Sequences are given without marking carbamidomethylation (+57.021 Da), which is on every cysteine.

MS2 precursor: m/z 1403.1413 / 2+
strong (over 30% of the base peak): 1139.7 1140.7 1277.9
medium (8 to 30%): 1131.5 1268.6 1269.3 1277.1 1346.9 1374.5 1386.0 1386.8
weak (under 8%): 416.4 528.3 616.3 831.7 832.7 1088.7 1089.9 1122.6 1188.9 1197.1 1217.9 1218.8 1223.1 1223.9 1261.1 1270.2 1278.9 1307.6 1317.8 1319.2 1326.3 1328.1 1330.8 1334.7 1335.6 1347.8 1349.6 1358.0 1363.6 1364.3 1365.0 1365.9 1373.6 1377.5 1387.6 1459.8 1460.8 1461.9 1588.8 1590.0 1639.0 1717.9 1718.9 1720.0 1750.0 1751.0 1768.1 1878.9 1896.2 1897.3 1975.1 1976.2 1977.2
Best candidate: HDCDLLREQYEEEQESKAELQR (0.99)
Theoretical neutral mass: 2804.2672 Da | Precursor mass error: +0.3 ppm | Share of listed intensity explained: 30% | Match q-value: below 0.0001 | Observed mass: 2804.268 Da | Order taken from the database: C3-D4, L5-Q9, Q14-E15, S16-E19, L20-R22
Fragment assignments:
ion	m/z
y3+	416.4
b4+	528.3
y7+	831.7
y9+	1088.7
y18++	1139.7
y10+	1217.9
y10+ isotope	1218.8
y20-H2O++	1268.6
y20++	1277.1
b10+	1330.8
y21++	1334.7
y11+	1346.9
y11+ isotope	1347.8
b11+	1459.8
b11+ isotope	1460.8
b12+	1588.8
b12+ isotope	1590.0
y13+	1639.0
b13+	1717.9
y14-NH3+	1750.0
y14-NH3+ isotope	1751.0
y15-NH3+	1878.9

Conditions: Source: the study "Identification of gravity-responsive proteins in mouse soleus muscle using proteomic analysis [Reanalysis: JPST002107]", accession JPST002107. The material is from Mus musculus. Sample conditions: strain: C57BL/6J; material: soleus muscle; treatment: hindlimb unloading. Digest: trypsin. Instrument used: LTQ Orbitrap Elite. Expect fragment mass errors of up to 0.5 m/z.